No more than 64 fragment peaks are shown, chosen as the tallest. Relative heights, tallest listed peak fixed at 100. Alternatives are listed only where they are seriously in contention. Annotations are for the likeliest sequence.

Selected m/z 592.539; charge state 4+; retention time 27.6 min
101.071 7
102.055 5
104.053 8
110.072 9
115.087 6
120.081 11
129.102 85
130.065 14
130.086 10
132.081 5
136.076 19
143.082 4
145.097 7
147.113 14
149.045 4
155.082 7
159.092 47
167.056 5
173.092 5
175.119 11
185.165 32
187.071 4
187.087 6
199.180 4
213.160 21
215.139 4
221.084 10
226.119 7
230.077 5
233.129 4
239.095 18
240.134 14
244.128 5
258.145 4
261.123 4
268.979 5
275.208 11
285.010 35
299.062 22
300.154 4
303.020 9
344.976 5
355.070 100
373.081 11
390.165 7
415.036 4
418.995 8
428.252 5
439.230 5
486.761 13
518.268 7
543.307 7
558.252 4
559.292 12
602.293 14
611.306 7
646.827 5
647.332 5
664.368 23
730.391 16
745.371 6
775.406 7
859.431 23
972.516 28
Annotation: y1 at 147.113 | y2 at 275.208 | y5 at 664.368 | y10(2+) at 611.306 | y11(2+) at 646.827 | b4 at 428.252 | b5 at 559.292 | b6 at 745.371 | y1-18 at 129.102 | y1-17 at 130.086 | y6-17 at 775.406 | internal TAA-18 at 226.119 | internal TAA at 244.128 | internal LGE at 300.154 | internal PYE at 390.165 | imm(Q) at 101.071 | imm(E) at 102.055 | imm(M) at 104.053 | imm(Y) at 136.076 | imm(W) at 159.092 | y11(2+) isotope at 647.332
Potential peptides: {"KLGEMWNN[+0.9840]TAADDKQPYEKK": 0.45, "KLGEMWN[+0.9840]NTAADDKQPYEKK": 0.40, "KLGEMWNNTAADDKQPYEKK with an M+1 precursor": 0.05}
From protein: High mobility group protein B1 (HMGB1, P09429)
Protein's organism: Homo sapiens
Precursor neutral mass: 2366.127 Da

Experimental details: The analysed material came from Homo sapiens. Experimental condition: material: peripheral blood mononuclear cells; treatment: inflammatory stimulation; extract: nuclear proteins; method: Q Exactive LC-MS/MS. Enzyme used for proteolysis: trypsin. MS/MS fragmentation: HCD.